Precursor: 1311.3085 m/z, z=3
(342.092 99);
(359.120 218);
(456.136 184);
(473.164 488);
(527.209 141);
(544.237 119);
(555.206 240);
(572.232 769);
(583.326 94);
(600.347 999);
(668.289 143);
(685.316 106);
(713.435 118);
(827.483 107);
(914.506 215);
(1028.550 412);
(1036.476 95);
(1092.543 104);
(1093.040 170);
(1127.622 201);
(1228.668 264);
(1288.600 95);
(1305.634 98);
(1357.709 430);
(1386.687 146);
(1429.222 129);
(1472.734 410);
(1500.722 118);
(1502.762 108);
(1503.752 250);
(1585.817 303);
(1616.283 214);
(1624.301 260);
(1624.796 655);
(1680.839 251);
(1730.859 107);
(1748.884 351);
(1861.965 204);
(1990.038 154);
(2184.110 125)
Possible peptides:
1. DNENVINEFSSELEKH(cam)QLYIDETVNSNIPTNLR: fairly confident
Elemental formula: C168H263N47O62; Precursor mass error: +4.2 ppm; Intensity explained: 85%; Bonds covered: 19 of 32; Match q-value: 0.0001; Precursor neutral mass: 3930.904 Da
Marked peaks:
(342.092 99) "b3-NH3";
(359.120 218) "b3";
(456.136 184) "b4-NH3";
(473.164 488) "b4";
(527.209 141) "none";
(544.237 119) "a5";
(555.206 240) "b5-NH3";
(572.232 769) "b5";
(583.326 94) "y5-NH3";
(600.347 999) "y5";
(668.289 143) "b6-NH3";
(685.316 106) "b6";
(713.435 118) "y6";
(827.483 107) "none";
(914.506 215) "y8";
(1028.550 412) "y9";
(1036.476 95) "none";
(1092.543 104) "none";
(1093.040 170) "none";
(1127.622 201) "y10";
(1228.668 264) "y11";
(1288.600 95) "none";
(1305.634 98) "prec-NH3³⁺";
(1357.709 430) "y12";
(1386.687 146) "none";
(1429.222 129) "y24²⁺";
(1472.734 410) "y13";
(1500.722 118) "none";
(1502.762 108) "y25²⁺";
(1503.752 250) "none";
(1585.817 303) "y14";
(1616.283 214) "none";
(1624.301 260) "y27²⁺";
(1624.796 655) "y27²⁺ iso1";
(1680.839 251) "y28²⁺";
(1730.859 107) "y15-H2O";
(1748.884 351) "y15";
(1861.965 204) "y16";
(1990.038 154) "y17";
(2184.110 125) "y18"

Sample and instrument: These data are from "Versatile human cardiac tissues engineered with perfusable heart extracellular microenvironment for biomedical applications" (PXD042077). Material from Sus scrofa domesticus was analysed. Recorded for this sample: material: decellularized heart extracellular matrix hydrogel. The enzyme used for digestion was trypsin. Precursors were fragmented using HCD; instrument: Q Exactive HF.